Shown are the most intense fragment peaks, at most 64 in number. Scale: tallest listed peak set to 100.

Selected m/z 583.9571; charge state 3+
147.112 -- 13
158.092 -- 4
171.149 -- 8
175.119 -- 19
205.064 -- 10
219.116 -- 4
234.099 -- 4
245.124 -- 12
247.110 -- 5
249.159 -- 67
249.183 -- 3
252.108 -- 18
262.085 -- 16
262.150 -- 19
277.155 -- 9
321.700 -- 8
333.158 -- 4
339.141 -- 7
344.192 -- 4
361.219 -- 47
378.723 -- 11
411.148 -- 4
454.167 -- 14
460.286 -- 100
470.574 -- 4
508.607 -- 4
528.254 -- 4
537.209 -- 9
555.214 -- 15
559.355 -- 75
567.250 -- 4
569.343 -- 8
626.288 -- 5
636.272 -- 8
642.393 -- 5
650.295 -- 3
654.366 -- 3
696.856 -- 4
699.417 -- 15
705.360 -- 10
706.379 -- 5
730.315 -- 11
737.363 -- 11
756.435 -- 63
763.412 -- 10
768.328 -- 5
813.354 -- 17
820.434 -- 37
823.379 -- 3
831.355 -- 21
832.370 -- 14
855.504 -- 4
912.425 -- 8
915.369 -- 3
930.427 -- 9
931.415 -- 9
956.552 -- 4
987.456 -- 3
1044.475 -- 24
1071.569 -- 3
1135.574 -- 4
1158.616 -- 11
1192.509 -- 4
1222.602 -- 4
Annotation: 158.092 (y1-NH3) | 175.119 (y1) | 205.064 (internal GM[+15.9949]) | 219.116 (internal M[+15.9949]V-CO) | 245.124 (y2-NH3) | 247.110 (internal M[+15.9949]V) | 249.159 (a2) | 252.108 (internal GGH) | 262.085 (internal GGM[+15.9949]) | 262.150 (y2) | 277.155 (b2) | 339.141 (internal GGHS) | 344.192 (y3-NH3) | 361.219 (y3) | 460.286 (y4) | 528.254 (b5) | 559.355 (y5) | 642.393 (y6-CH4SO) | 699.417 (y7-CH4SO) | 705.360 (y15-CH4SO++) | 730.315 (b7) | 737.363 (y15++) | 756.435 (y8-CH4SO) | 763.412 (y7) | 813.354 (b8-H2O) | 820.434 (y8) | 831.355 (b8) | 855.504 (y9-CH4SO) | 912.425 (b9-H2O) | 930.427 (b9) | 956.552 (y10-CH4SO) | 987.456 (b10) | 1044.475 (b11) | 1135.574 (y11) | 1158.616 (y12-CH4SO) | 1222.602 (y12)
Best candidate: YIGGHSDTVGGM[+15.9949]VVVSR
Chance of being right: 0.99
PTMs: oxidation on M12
Formula: C74H120N22O25S
Matched intensity: 79%
Backbone bonds with an ion: 13 of 16
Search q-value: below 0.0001
Protein: Cystathionine gamma-synthase (B9G79_00685, A0A1Z3ND33)
Position in protein: 200-216
Organism: Bdellovibrio bacteriovorus
Order not shown by the fragments: Y1-I2, G3-H5

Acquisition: Experimental condition: organism: Bdellovibrio bacteriovorus; material: cells; extract: whole cell extract; method: Q Exactive, HCD, 120 min gradient. Proteolysis was carried out with trypsin. Acquired with HCD fragmentation.